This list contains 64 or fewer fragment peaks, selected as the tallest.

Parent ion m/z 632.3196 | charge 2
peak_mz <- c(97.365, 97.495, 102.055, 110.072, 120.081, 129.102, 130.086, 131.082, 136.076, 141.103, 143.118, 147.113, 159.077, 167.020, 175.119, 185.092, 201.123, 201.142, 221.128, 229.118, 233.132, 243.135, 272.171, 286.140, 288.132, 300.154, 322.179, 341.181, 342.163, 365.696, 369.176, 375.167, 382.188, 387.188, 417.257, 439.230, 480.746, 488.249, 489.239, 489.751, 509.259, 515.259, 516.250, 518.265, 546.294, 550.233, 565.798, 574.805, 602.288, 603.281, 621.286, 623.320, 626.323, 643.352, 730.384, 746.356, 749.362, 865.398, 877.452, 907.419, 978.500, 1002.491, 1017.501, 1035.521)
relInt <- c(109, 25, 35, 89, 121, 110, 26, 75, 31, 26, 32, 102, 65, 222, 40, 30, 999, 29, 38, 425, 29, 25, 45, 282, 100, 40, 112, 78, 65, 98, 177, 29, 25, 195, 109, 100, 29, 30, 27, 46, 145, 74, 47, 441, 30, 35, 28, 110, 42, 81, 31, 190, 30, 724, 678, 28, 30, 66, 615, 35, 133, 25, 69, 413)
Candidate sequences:
1. DLGTFSPENRK (0.99)
Mods: none
Molecular formula: C54H86N16O19
Theoretical neutral mass: 1262.6255 Da
Precursor error: -0.7 ppm
Bonds covered: 9 of 10
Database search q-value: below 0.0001
From protein: Transketolase (Pden_1275, A1B1I6)
Observed mass: 1262.625 Da
Order taken from the database: N9-R10
Fragment ions:
immonium E: 102.055
immonium F: 120.081
y1-H2O: 129.102
y1-NH3: 130.086
internal GT-CO: 131.082
y1: 147.113
internal GT: 159.077
internal SP: 185.092
a2: 201.123
b2: 229.118
b3: 286.140
y5++: 322.179
y6++: 365.696
b4-H2O: 369.176
b4: 387.188
y3: 417.257
y7++: 439.230
y8-H2O++: 480.746
y8++: 489.751
y9-H2O++: 509.259
b5-H2O: 516.250
y9++: 518.265
y4: 546.294
y10-H2O++: 565.798
y10++: 574.805
b6-H2O: 603.281
b6: 621.286
precursor-H2O++: 623.320
y5-NH3: 626.323
y5: 643.352
y6: 730.384
y7: 877.452
y8: 978.500
y9-H2O: 1017.501
y9: 1035.521

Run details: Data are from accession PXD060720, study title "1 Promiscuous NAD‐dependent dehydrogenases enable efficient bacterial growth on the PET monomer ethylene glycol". Species of origin: Paracoccus denitrificans SD1. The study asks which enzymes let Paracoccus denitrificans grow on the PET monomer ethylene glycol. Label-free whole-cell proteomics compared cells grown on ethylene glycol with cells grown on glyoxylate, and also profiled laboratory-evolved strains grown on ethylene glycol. Recorded for this sample: material: cells. The protein sample was treated with trypsin for digestion. The peptide ions were fragmented by HCD; the mass spectrometer was Orbitrap Exploris 480.